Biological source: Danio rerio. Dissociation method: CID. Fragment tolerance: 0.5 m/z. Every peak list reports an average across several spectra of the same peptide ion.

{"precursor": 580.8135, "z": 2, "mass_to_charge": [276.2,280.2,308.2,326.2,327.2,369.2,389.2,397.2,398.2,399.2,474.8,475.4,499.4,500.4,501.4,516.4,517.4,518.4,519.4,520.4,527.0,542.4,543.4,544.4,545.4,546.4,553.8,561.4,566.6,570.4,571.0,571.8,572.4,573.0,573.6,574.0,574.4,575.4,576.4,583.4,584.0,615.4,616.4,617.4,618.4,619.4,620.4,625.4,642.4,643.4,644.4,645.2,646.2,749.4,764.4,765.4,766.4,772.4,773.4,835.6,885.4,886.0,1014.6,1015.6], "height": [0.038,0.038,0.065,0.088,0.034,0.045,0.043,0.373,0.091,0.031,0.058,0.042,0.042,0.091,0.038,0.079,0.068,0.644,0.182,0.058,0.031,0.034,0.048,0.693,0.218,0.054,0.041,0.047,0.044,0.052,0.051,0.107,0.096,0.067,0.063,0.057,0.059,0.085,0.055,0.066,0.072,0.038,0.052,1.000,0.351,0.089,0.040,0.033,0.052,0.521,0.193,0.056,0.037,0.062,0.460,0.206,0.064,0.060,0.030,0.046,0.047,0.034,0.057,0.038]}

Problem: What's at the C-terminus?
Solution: Lysine, i.e. K.

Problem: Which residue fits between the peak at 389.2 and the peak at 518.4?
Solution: Observed difference: 129.2. Matching residue: glutamate (E). Residue mass: 129.0.

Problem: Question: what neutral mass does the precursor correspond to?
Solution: Take the m/z, subtract 1.00728, multiply what remains by 2, and you get 1159.612 Da.

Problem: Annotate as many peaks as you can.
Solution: {"y2": 276.2, "y3": 389.2, "y4": 518.4, "y5": 617.4, "y6": 764.4, "y7": 835.6, "b3": 326.2, "b4": 397.2, "b5": 544.4, "b6": 643.4, "b7": 772.4, "b8": 885.4, "b9": 1014.6, "y4-H2O": 500.4, "b3-H2O": 308.2, "b6-H2O": 625.4, "a4": 369.2, "prec-H2O++": 571.8, "b4 13C": 398.2, "y4 13C": 519.4, "b5 13C": 545.4, "y5 13C": 618.4, "b6 13C": 644.4, "y6 13C": 765.4, "b7 13C": 773.4, "b9 13C": 1015.6}

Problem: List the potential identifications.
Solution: Q(pyro)TLAFVEIEK
Match probability: 0.99